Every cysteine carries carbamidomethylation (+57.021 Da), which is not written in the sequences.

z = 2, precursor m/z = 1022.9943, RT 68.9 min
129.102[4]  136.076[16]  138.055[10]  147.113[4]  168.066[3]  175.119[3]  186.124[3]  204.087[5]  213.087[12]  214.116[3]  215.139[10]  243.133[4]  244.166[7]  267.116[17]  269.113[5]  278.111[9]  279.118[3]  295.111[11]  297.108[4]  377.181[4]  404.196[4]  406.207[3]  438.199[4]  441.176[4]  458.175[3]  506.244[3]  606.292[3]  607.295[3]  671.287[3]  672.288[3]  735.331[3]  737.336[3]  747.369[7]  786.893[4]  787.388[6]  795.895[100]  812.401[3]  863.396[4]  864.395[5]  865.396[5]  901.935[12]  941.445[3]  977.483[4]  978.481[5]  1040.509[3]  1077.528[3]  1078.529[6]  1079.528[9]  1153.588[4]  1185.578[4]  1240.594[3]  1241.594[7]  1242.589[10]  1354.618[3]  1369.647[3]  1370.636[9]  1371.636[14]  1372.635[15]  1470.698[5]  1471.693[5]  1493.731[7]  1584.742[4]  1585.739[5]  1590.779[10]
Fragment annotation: 147.11 (y1) | 406.21 (y3) | 812.40 (y6) | 941.45 (y7) | 1040.51 (y8) | 1153.59 (y9) | 1493.73 (y12) | 747.37 (y12++) | 1590.78 (y13) | 795.90 (y13++) | 901.94 (y15++) | 243.13 (b2) | 129.10 (y1-H2O) | 786.89 (y13-H2O++) | 787.39 (y13-NH3++) | 215.14 (a2) | 213.09 (internal PD) | 438.20 (internal DPPQ) | 136.08 (imm. Y)
Sequence: EIPDPPQDLVEKYDQMK
Probability correct: 0.99
Lower-ranked matches: none found
Modifications: none
Theoretical neutral mass: 2043.9823 Da
Bonds covered: 9 of 16
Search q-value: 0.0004
Source protein: Apolipoprotein A-II (apoa2, A0A8P4KSP4)
Location: 21-37
Taxon: Dicentrarchus labrax
Peptide ends: one end was not made by the enzyme

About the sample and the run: Derived from Dicentrarchus labrax. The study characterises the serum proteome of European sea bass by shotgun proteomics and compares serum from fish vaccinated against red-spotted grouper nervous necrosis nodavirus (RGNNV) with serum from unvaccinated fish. The sample: material: blood serum. Proteins were cut into peptides with trypsin. Data were collected on Orbitrap Exploris 480.